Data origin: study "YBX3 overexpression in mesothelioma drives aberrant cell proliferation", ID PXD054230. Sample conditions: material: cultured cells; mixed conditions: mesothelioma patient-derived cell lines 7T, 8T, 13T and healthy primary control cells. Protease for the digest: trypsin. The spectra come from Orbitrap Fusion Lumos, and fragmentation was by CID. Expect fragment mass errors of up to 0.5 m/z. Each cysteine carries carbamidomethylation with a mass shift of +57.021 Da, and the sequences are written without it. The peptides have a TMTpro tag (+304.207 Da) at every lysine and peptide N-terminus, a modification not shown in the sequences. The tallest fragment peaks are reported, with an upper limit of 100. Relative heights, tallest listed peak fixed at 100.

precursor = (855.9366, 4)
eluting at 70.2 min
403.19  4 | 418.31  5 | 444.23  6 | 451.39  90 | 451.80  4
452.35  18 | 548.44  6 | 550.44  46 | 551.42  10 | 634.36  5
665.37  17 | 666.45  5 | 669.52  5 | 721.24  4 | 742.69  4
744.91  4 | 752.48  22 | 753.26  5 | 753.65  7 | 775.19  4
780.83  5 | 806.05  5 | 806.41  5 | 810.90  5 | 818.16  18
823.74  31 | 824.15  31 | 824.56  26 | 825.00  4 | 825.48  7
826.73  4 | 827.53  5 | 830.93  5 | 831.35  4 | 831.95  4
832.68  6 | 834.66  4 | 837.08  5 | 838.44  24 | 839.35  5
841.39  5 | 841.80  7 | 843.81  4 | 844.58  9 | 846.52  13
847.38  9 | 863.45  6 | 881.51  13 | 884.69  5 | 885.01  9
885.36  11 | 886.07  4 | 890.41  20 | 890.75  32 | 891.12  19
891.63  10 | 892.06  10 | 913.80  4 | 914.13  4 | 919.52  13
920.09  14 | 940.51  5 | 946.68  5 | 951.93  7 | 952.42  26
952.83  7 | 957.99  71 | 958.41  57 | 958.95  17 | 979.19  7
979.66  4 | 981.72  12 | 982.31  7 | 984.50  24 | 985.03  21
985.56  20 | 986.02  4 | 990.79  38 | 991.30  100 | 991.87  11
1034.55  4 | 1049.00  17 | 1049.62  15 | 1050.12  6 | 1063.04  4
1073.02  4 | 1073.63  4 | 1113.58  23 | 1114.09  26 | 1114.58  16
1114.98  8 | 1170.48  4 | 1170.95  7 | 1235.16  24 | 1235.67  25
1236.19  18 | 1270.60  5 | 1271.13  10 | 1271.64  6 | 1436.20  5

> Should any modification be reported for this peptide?
No, none.

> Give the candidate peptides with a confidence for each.
  ELDAISTNEEEKEENEAESDVK | 99%

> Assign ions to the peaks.
mz,ion
451.39,y1
550.44,y2
952.42,y6
1235.16,b16^2
984.50,b12^2
1113.58,b14^2
752.48,y4
665.37,y3
1049.00,b13^2
881.51,y5
846.52,b5
551.42,y2 13C
847.38,b5 13C
1436.20,b20^2
634.36,a3
666.45,y3 13C
1034.55,b7

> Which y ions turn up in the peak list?
y1, y2, y3, y4, y5 and y6.

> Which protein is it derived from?
DNA primase small subunit (PRIM1, P49642), residues 356 to 377.

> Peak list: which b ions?
b5, b7, b12, b13, b14, b16 and b20.

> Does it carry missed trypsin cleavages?
After K12; 1 in total.